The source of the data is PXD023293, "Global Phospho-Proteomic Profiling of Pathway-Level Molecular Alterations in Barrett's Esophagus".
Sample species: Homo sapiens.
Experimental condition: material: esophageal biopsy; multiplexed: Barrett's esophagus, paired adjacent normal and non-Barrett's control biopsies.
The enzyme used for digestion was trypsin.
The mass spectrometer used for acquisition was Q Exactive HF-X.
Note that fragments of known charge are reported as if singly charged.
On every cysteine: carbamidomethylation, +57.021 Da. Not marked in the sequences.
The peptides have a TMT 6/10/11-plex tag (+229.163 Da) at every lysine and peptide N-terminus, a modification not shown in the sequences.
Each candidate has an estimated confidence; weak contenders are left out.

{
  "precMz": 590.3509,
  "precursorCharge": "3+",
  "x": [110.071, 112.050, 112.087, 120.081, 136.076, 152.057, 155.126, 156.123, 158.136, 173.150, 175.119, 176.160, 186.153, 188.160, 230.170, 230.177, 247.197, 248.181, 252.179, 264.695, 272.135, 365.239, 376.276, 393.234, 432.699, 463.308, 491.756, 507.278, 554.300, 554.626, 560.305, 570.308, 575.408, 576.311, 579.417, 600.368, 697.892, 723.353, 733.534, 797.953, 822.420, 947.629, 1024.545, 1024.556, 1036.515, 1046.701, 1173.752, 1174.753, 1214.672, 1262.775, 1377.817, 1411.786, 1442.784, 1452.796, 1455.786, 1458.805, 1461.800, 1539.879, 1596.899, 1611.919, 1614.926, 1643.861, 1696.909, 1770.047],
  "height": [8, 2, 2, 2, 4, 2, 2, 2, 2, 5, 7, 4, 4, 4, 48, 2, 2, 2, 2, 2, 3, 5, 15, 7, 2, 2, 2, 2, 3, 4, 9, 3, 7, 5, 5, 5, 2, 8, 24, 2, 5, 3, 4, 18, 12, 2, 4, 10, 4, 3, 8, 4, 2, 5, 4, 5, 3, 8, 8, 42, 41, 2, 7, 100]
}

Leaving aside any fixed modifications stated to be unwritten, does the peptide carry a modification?
The answer is no.

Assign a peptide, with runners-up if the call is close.
YNSEVVDKK, 99%

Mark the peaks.
mz,ion
136.076,Imm-Y
230.170,tag ion
365.239,a1
376.276,y1
393.234,b1
507.278,b2
723.353,b4
733.534,y2
822.420,b5
947.629,y4
1036.515,b7
1046.701,y5
1262.775,y7

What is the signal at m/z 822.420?
mz=822.420; ion=b5; description=the first 5 residues (YNSEV), charge 1+

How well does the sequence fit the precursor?
Referenced to the computed m/z of 590.3519, the error is -1.7 ppm.

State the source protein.
Nardilysin (NRDC, O43847), residues 986 to 994.